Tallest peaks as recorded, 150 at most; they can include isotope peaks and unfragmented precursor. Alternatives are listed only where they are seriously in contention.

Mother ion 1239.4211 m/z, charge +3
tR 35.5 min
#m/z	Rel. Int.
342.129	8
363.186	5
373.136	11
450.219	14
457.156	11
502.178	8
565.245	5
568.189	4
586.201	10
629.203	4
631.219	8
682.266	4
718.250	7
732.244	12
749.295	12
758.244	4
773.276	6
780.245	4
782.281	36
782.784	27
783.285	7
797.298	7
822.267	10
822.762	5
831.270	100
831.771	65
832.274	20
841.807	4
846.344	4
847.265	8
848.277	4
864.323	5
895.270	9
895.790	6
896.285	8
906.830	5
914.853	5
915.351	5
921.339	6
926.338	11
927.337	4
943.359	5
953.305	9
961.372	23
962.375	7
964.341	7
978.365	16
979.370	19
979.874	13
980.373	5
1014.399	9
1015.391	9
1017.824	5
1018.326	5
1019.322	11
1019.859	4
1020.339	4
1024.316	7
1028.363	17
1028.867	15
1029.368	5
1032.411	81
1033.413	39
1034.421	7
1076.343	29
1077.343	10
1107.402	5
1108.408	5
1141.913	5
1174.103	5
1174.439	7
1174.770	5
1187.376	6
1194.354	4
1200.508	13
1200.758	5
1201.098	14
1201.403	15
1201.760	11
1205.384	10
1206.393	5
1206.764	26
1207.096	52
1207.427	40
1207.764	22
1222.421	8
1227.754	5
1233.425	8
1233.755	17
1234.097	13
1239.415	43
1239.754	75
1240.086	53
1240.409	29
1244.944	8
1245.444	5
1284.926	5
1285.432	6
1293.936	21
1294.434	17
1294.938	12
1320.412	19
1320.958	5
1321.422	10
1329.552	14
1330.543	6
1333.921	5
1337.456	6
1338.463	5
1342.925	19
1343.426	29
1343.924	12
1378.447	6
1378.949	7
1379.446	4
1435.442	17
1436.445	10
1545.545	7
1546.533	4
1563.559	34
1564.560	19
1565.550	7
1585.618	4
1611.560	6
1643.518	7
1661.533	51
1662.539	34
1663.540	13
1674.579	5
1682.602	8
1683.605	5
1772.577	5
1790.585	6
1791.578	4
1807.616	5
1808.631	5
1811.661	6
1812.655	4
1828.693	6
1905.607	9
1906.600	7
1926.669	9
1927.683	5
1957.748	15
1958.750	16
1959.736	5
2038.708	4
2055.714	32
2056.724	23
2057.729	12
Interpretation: NEEEESKDAPAES(ph)DAEDEPEDDEGGDDS(ph)DSESK
Certainty: almost certain, 99%
Modifications: phosphorylation on S13 and phosphorylation on S28 | Theoretical neutral mass: 3715.2375 Da | Mass error: +1.1 ppm | Matched intensity: 89% | Bonds covered: 25 of 32 | Stretches of unproven order: P10-A11, S13-D14, P19-E20, G25-D26, E31-K33
Labelled peaks: 363.19 y3, 450.22 y4, 565.25 y5, 732.24 y6, 847.27 y7, 1019.32 y9, 1076.34 y10, 1205.38 y11, 1320.41 y12, 1435.44 y13, 1661.53 y15, 831.27 y15++, 1790.59 y16, 895.79 y16++, 1905.61 y17, 953.31 y17++, 1017.82 y18++, 1194.35 y21++, 1342.93 y24++, 1378.45 y25++, 1201.40 y32+++, 373.14 b3, 502.18 b4, 631.22 b5, 718.25 b6, 846.34 b7, 961.37 b8, 1032.41 b9, 1200.51 b11, 1329.55 b12, 1611.56 b14, 1682.60 b15, 841.81 b15++, 1811.66 b16, 1926.67 b17, 2055.71 b18, 1028.36 b18++, 1320.96 b23++, 749.30 y7-H3PO4, 864.32 y8-H3PO4, 921.34 y9-H3PO4, 978.37 y10-H3PO4, 1107.40 y11-H3PO4, 1187.38 y11-H2O, 1222.42 y12-H3PO4, 1337.46 y13-H3PO4, 1563.56 y15-H3PO4, 1643.52 y15-H2O, 782.28 y15-H3PO4++, 822.27 y15-H2O++, 1772.58 y16-H2O, 1807.62 y17-H3PO4, 1293.94 y24-H3PO4++, 1333.92 y24-H2O++, 943.36 b8-H2O, 1014.40 b9-H2O, 1015.39 b9-NH3, 1828.69 b17-H3PO4, 914.85 b17-H3PO4++, 1957.75 b18-H3PO4, 2038.71 b18-NH3, 979.37 b18-H3PO4++, 1019.86 b18-NH3++, 1206.76 precursor-H3PO4+++, 1233.43 precursor-H2O+++, 1239.42 precursor+++, 342.13 internal DEP, 457.16 internal PEDD, 586.20 internal PEDDE, 782.78 y15-H3PO4++ 13C, 783.29 y15-H3PO4++ 13C2, 822.76 y15-H2O++ 13C, 831.77 y15++ 13C, 832.27 y15++ 13C2, 896.29 y16++ 13C, 915.35 b17-H3PO4++ 13C, 962.38 b8 13C, 979.87 b18-H3PO4++ 13C, 980.37 b18-H3PO4++ 13C2, 1018.33 y18++ 13C, 1028.87 b18++ 13C, 1029.37 b18++ 13C2, 1033.41 b9 13C, 1034.42 b9 13C2, 1077.34 y10 13C, 1108.41 y11-H3PO4 13C, 1206.39 y11 13C, 1207.10 precursor-H3PO4+++ 13C, 1207.43 precursor-H3PO4+++ 13C2, 1207.76 precursor-H3PO4+++ 13C3, 1233.76 precursor-H2O+++ 13C, 1234.10 precursor-H2O+++ 13C2, 1239.75 precursor+++ 13C, 1240.09 precursor+++ 13C2, 1294.43 y24-H3PO4++ 13C, 1294.94 y24-H3PO4++ 13C2, 1321.42 y12 13C, 1338.46 y13-H3PO4 13C, 1343.43 y24++ 13C, 1343.92 y24++ 13C2, 1378.95 y25++ 13C, 1379.45 y25++ 13C2, 1436.45 y13 13C, 1564.56 y15-H3PO4 13C, 1565.55 y15-H3PO4 13C2, 1662.54 y15 13C, 1663.54 y15 13C2, 1683.61 b15 13C, 1791.58 y16 13C, 1808.63 y17-H3PO4 13C, 1812.66 b16 13C, 1906.60 y17 13C, 1927.68 b17 13C, 1958.75 b18-H3PO4 13C, 2056.72 b18 13C, 2057.73 b18 13C2

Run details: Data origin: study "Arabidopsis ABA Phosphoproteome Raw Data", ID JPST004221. The biological material was derived from Arabidopsis thaliana. Conditions of this sample: strain: Col-0; genotype: wild type; material: root; treatment: abscisic acid (ABA); dose: 50 µM; time: 0 min; extract: phosphopeptide enrichment (HAMMOC). Proteins were cut into peptides with trypsin. Mass spectrometer Q Exactive, fragmentation HCD.